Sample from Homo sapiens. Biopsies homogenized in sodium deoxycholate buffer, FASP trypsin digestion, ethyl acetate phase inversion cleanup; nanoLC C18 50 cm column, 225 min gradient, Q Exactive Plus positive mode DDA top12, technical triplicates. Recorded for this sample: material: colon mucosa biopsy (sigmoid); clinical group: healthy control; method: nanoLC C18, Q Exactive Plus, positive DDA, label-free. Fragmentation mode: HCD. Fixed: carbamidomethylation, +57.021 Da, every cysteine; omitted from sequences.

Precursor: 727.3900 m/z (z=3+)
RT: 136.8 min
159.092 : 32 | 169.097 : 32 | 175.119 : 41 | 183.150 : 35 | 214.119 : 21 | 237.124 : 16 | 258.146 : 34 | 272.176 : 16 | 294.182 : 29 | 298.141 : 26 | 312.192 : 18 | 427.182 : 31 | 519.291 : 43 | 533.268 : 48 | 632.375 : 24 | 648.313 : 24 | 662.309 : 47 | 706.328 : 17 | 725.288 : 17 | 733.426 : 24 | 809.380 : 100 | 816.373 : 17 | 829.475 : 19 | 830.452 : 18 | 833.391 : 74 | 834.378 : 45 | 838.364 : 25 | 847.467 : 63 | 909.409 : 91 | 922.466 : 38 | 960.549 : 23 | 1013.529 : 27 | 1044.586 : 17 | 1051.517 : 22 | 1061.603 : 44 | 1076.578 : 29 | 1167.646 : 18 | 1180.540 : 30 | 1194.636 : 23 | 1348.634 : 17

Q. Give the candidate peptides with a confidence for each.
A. AEHANDSLAPITLNTITAATR - fairly high

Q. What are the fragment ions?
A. y1 at 175.119, PIT-H2O internal at 294.182, PIT internal at 312.192, y5 at 519.291, y6 at 632.375, b7 at 725.288, y7 at 733.426, b8 at 838.364, y8 at 847.467, b9 at 909.409, y9 at 960.549, y10-NH3 at 1044.586, y10 at 1061.603